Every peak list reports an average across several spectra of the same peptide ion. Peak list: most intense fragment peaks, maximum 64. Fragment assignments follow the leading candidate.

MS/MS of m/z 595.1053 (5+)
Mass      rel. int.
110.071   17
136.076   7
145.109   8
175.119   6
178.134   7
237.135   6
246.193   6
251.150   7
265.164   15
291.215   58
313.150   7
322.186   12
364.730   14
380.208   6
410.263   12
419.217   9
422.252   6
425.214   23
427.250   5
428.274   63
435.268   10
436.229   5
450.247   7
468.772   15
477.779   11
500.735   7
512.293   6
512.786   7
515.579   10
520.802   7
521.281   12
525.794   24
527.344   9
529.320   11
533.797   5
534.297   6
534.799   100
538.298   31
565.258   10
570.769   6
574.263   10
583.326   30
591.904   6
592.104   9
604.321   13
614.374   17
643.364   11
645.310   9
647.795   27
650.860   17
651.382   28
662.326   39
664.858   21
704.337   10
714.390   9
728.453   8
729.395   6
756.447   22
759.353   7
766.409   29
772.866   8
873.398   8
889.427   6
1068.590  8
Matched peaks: y1 = 291.215, y2 = 428.274, y3 = 527.344, y4 = 614.374, y5 = 729.395, y6 = 889.427, y8(2+) = 574.263, y9(2+) = 647.795, y10(2+) = 704.337, y11(2+) = 772.866, y11(3+) = 515.579, b3 = 529.320, b3(2+) = 265.164, b4 = 643.364, b4(2+) = 322.186, b5 = 756.447, b6(2+) = 427.250, b7(2+) = 477.779, b8 = 1068.590, b8(2+) = 534.799, b9(2+) = 583.326, b10(2+) = 664.858, b11(2+) = 714.390, y2-H2O = 410.263, y7-H2O(2+) = 500.735, y8-H2O(2+) = 565.258, b3-NH3 = 512.293, b7-H2O(2+) = 468.772, b8-H2O(2+) = 525.794, a5 = 728.453, internal VH = 237.135, internal HL = 251.150, internal PTN = 313.150, imm(H) = 110.071, imm(Y) = 136.076, tag ion = 145.109
Candidates, best first:
1) [iTRAQ4plex]-LRDNLPTNPYVHLFEEC[Carbamidomethyl]DSVHK[iTRAQ4plex] (confident)
Modifications: an iTRAQ 4-plex tag on the N-terminus, carbamidomethylation on C17 and an iTRAQ 4-plex tag on K22
Bond coverage: 18 of 21
Residues the ladder does not order: L1-D3

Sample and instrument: The sample is from Plasmodium falciparum. Fragmentation = HCD.